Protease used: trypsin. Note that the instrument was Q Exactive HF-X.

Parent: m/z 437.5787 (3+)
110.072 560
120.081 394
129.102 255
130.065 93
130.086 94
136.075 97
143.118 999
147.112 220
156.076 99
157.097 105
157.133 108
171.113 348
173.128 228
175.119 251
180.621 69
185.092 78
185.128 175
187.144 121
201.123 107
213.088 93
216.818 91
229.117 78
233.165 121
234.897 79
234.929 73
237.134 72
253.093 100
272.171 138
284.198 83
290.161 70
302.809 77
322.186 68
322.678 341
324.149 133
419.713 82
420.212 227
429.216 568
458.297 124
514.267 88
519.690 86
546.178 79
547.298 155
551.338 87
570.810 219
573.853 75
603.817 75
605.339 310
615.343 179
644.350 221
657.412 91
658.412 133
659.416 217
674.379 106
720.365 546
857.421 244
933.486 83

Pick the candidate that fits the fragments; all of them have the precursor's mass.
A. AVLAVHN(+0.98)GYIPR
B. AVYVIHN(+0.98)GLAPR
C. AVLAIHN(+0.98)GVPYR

Option A, AVLAVHN(+0.98)GYIPR. Matched ions (b and y): 10 for A, 4 for B and 5 for C.

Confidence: very high
Labelled peaks: 175.119 is y1, 272.171 is y2, 605.339 is y5, 720.365 is y6, 857.421 is y7, 429.216 is y7++, 514.267 is y9++, 570.810 is y10++, 171.113 is b2, 284.198 is b3, 143.118 is a2, 157.133 is int LA-CO, 185.128 is int LA, 237.134 is int VH, 253.093 is int HN(+0.98), 110.072 is immonium H, 136.075 is immonium Y